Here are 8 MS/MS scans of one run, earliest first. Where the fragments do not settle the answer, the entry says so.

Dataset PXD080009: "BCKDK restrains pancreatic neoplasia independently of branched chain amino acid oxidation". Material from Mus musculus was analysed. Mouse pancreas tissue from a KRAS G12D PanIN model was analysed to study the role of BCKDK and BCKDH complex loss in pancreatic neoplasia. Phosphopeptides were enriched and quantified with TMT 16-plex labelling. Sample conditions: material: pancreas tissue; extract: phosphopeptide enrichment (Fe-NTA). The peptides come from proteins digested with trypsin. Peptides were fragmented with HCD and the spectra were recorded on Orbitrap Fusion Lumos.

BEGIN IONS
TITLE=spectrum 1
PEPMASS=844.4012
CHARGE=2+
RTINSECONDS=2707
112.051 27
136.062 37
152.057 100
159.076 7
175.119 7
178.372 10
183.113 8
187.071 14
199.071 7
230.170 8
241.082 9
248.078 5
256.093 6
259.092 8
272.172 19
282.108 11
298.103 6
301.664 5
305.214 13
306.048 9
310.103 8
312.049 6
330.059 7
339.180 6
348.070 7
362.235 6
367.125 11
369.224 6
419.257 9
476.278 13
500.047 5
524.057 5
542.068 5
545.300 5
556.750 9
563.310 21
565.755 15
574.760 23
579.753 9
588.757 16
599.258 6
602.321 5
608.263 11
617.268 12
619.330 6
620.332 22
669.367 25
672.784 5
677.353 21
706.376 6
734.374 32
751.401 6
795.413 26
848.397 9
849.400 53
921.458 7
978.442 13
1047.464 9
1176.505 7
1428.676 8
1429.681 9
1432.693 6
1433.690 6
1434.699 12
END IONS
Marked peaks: 175.119 is y1, 272.172 is y2, 419.257 is b1, 563.310 is b3, 921.458 is b7, 669.367 is y7-H3PO4, 545.300 is b3-H2O, 795.413 is precursor-H3PO4++, 305.214 is whole tag
Candidate: [TMTpro]-NSGATADAGSIS[Phospho]PR
Chance of being right: 0.65
Other possibilities: [TMTpro]-NSGATADAGS[Phospho]ISPR (0.20)
The site of the modification is ambiguous.
Protein's organism: Mus musculus
Precursor neutral mass: 1686.788 Da

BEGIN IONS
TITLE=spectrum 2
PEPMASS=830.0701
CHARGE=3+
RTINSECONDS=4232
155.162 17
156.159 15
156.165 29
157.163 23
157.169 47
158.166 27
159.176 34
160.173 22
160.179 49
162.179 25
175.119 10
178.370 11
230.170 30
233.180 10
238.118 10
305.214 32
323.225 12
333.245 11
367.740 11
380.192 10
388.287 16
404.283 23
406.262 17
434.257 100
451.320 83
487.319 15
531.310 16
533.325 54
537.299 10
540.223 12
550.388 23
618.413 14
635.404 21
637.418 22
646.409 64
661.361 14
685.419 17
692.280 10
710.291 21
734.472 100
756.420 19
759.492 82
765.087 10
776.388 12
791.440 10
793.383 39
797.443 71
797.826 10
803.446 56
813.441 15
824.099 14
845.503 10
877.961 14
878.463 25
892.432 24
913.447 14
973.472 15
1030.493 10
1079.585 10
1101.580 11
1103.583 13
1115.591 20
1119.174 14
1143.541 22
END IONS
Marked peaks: 451.320 is y1, 550.388 is y2, 637.418 is y3, 734.472 is y4, 367.740 is y4++, 1079.585 is y7, 434.257 is b1, 531.310 is b2, 756.420 is b4, 813.441 is b5, 973.472 is b6, 845.503 is y5-H2O, 1143.541 is b8-H3PO4, 406.262 is a1, 380.192 is internal-PPQG, 540.223 is internal-PPQGC[Carbamidomethyl], 305.214 is whole tag
Candidate: [TMTpro]-EPPQGC[Carbamidomethyl]ST[Phospho]PASEEPSVK[TMTpro]
Chance of being right: 0.60
Other possibilities: [TMTpro]-EPPQGC[Carbamidomethyl]S[Phospho]TPASEEPSVK[TMTpro] (0.35)
The site of the modification is ambiguous.
Precursor neutral mass: 2487.188 Da

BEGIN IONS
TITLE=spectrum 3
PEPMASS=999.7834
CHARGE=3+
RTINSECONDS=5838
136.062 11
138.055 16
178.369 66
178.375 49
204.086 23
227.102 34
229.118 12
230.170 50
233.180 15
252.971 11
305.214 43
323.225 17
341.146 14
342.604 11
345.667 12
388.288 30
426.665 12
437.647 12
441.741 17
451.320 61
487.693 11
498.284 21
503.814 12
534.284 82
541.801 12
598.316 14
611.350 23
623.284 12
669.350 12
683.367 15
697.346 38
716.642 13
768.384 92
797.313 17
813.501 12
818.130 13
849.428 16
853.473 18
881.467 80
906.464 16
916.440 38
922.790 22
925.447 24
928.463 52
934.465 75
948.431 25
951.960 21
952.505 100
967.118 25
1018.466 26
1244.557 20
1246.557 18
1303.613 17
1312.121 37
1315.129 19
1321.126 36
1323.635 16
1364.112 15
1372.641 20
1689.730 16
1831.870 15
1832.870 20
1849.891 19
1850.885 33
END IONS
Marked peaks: 451.320 is y1, 611.350 is y2, 441.741 is y4++, 498.284 is y5++, 534.284 is b3, 697.346 is b4, 768.384 is b5, 881.467 is b6, 952.505 is b7, 598.316 is y7-H3PO4++, 669.350 is a4, 853.473 is a6, 967.118 is precursor-H3PO4+++, 305.214 is whole tag
Candidate: [TMTpro]-GGDYALAPGS[Phospho]QSSEMS[Phospho]LRDC[Carbamidomethyl]K[TMTpro]
Chance of being right: 0.35
Other possibilities: [TMTpro]-GGDYALAPGSQSS[Phospho]EMS[Phospho]LRDC[Carbamidomethyl]K[TMTpro] (0.20); [TMTpro]-GGDYALAPGSQS[Phospho]SEMS[Phospho]LRDC[Carbamidomethyl]K[TMTpro] (0.20); [TMTpro]-GGDYALAPGS[Phospho]QS[Phospho]SEMSLRDC[Carbamidomethyl]K[TMTpro] (0.10)
The site of the modification is ambiguous.
Precursor neutral mass: 2996.328 Da

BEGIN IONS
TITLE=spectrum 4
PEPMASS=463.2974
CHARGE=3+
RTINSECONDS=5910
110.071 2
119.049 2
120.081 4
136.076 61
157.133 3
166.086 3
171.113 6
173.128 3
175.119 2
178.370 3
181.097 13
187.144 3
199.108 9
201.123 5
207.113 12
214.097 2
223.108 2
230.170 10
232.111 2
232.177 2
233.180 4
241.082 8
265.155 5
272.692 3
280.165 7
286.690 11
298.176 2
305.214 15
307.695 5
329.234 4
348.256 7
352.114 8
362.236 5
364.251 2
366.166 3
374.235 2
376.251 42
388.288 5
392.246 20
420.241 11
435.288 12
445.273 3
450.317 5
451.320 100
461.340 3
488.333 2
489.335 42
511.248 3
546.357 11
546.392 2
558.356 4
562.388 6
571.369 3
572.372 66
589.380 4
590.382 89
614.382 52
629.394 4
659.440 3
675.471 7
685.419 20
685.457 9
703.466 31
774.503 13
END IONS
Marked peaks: 451.320 is y1, 614.382 is y2, 307.695 is y2++, 685.419 is y3, 376.251 is b1, 489.335 is b2, 590.382 is b3, 703.466 is b4, 774.503 is b5, 572.372 is b3-H2O, 685.457 is b4-H2O, 348.256 is a1, 461.340 is a2, 562.388 is a3, 675.471 is a4, 136.076 is immonium Y, 305.214 is whole tag
Candidate: [TMTpro]-ALTLAYK[TMTpro]
Chance of being right: 0.98
Mods: a TMTpro tag on the N-terminus and a TMTpro tag on K7
Theoretical neutral mass: 1386.8732 Da
Protein's organism: Mus musculus
Precursor neutral mass: 1386.870 Da

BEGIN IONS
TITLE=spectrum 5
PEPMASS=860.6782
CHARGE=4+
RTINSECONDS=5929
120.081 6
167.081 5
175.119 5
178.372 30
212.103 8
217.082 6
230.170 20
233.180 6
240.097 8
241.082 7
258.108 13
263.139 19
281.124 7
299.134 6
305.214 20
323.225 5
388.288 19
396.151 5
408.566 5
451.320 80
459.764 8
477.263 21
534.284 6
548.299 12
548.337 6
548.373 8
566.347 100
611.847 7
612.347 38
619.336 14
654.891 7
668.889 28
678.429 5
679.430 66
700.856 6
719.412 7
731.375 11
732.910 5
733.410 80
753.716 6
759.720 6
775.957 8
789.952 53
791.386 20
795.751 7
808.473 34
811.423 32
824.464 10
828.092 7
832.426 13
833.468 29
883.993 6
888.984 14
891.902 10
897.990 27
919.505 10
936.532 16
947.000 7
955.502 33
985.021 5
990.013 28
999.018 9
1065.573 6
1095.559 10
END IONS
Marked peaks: 451.320 is y1, 566.347 is y2, 679.430 is y3, 808.473 is y4, 936.532 is y5, 1065.573 is y6, 477.263 is b2, 548.299 is b3, 619.336 is b4, 791.386 is b6, 612.347 is b7++, 668.889 is b8++, 733.410 is b9++, 789.952 is b10++, 833.468 is b11++, 897.990 is b12++, 955.502 is b13++, 548.337 is y2-H2O, 919.505 is y5-NH3, 459.764 is y5-H2O++, 824.464 is b11-H2O++, 888.984 is b12-H2O++, 990.013 is b14-H3PO4++, 1095.559 is b16-H3PO4++, 212.103 is internal-PN, 217.082 is internal-SE, 240.097 is internal-EQ-H2O, 258.108 is internal-EQ, 281.124 is internal-PNS-H2O, 299.134 is internal-PNS, 305.214 is whole tag
Candidate: [TMTpro]-GDAAGDK[TMTpro]LELSEDS[Phospho]PNSEQELDK[TMTpro]
Chance of being right: 0.80
Other possibilities: [TMTpro]-GDAAGDK[TMTpro]LELSEDSPNS[Phospho]EQELDK[TMTpro] (0.15)
The site of the modification is ambiguous.
Precursor neutral mass: 3438.684 Da

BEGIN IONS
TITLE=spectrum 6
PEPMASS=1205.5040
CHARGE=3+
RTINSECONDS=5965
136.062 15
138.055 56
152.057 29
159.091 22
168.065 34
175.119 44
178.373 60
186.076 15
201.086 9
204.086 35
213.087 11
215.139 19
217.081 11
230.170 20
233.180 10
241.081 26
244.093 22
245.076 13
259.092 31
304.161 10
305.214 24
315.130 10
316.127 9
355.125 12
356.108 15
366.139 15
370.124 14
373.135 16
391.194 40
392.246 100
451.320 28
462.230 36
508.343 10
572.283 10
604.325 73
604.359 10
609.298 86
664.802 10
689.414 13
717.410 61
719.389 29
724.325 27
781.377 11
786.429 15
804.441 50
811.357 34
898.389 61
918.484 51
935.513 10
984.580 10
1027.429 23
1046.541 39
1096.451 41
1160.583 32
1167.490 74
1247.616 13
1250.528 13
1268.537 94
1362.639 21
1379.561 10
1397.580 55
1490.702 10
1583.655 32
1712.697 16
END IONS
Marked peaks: 175.119 is y1, 304.161 is y2, 391.194 is y3, 462.230 is y4, 609.298 is y5, 724.325 is y6, 811.357 is y7, 898.389 is y8, 1027.429 is y9, 392.246 is b1, 604.325 is b3, 717.410 is b4, 804.441 is b5, 918.484 is b6, 1046.541 is b7, 1160.583 is b8, 1247.616 is b9, 1362.639 is b10, 1490.702 is b11, 1096.451 is y10-H3PO4, 1167.490 is y11-H3PO4, 1268.537 is y12-H3PO4, 1397.580 is y13-H3PO4, 1583.655 is y14-H3PO4, 1712.697 is y15-H3PO4, 786.429 is b5-H2O, 689.414 is a4, 213.087 is internal-PD, 217.081 is internal-ES, 241.081 is internal-EE-H2O, 244.093 is internal-DQ, 259.092 is internal-EE, 315.130 is internal-DQA, 316.127 is internal-EW, 355.125 is internal-NEE-H2O, 373.135 is internal-NEE, 159.091 is immonium W, 305.214 is whole tag
Candidate: [TMTpro]-SPDLSNQNSDQANEEWETAS[Phospho]ESSDFASER
Chance of being right: 0.99
Mods: a TMTpro tag on the N-terminus and phosphorylation on S20
Theoretical neutral mass: 3613.4927 Da
Protein's organism: Mus musculus
Precursor neutral mass: 3613.490 Da

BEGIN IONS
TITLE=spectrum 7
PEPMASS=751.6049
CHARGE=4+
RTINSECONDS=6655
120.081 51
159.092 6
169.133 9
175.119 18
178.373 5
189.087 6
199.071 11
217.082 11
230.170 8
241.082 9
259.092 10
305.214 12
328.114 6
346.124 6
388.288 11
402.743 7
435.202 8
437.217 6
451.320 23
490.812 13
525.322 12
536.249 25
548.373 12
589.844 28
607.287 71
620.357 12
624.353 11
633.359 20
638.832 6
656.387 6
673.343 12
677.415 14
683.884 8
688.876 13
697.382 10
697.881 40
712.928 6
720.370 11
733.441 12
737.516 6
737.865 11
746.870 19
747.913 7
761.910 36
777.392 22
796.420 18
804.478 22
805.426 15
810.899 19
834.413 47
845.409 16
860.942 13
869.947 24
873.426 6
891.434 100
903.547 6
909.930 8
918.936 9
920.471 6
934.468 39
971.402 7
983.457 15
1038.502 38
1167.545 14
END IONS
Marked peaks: 175.119 is y1, 435.202 is y3, 536.249 is y4, 607.287 is y5, 720.370 is y6, 777.392 is y7, 834.413 is y8, 891.434 is y9, 1038.502 is y10, 1167.545 is y11, 737.516 is b1, 490.812 is b3++, 638.832 is b5++, 746.870 is b7++, 810.899 is b8++, 918.936 is b10++, 983.457 is b11++, 873.426 is y9-H2O, 437.217 is y9-H2O++, 525.322 is b4-H3PO4++, 589.844 is b5-H3PO4++, 633.359 is b6-H3PO4++, 673.343 is b6-H2O++, 697.881 is b7-H3PO4++, 737.865 is b7-H2O++, 761.910 is b8-H3PO4++, 805.426 is b9-H3PO4++, 845.409 is b9-H2O++, 869.947 is b10-H3PO4++, 909.930 is b10-H2O++, 934.468 is b11-H3PO4++, 189.087 is internal-ES-CO, 199.071 is internal-ES-H2O, 217.082 is internal-ES, 241.082 is internal-EE-H2O, 259.092 is internal-EE, 328.114 is internal-ESE-H2O, 346.124 is internal-ESE, 120.081 is immonium F, 159.092 is immonium W, 305.214 is whole tag
Candidate: [TMTpro]-K[TMTpro]GWS[Phospho]ESEQSEEFGGGIATMER
Chance of being right: 0.99
Mods: a TMTpro tag on the N-terminus, a TMTpro tag on K1 and phosphorylation on S4
Theoretical neutral mass: 3002.3978 Da
Protein's organism: Mus musculus
Precursor neutral mass: 3002.390 Da

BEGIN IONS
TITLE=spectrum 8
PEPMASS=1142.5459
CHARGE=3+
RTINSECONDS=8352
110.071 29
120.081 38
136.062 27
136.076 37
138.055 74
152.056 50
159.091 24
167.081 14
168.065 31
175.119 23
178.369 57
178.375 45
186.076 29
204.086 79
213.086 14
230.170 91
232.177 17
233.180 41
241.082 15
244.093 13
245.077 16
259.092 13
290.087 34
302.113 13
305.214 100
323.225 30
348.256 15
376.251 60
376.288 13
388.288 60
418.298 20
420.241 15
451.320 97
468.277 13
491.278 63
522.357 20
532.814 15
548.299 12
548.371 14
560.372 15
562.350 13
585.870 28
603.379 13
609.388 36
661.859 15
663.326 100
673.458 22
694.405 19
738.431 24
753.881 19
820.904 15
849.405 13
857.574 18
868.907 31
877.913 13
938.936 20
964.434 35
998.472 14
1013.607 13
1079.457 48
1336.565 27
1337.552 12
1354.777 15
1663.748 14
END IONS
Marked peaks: 451.320 is y1, 522.357 is y2, 609.388 is y3, 738.431 is y4, 585.870 is y5++, 376.251 is b1, 491.278 is b2, 548.299 is b3, 663.326 is b4, 849.405 is b5, 964.434 is b6, 1079.457 is b7, 1336.565 is b9, 1663.748 is b12, 1354.777 is y7-H3PO4, 348.256 is a1, 120.081 is immonium F, 136.076 is immonium Y, 159.091 is immonium W, 305.214 is whole tag
Candidate: [TMTpro]-ADGDWDDQEVLDYFS[Phospho]DK[TMTpro]ESAK[TMTpro]
Chance of being right: 0.95
Mods: a TMTpro tag on the N-terminus, phosphorylation on S15, a TMTpro tag on K17 and a TMTpro tag on K21
Theoretical neutral mass: 3424.6170 Da
Protein's organism: Mus musculus
Precursor neutral mass: 3424.616 Da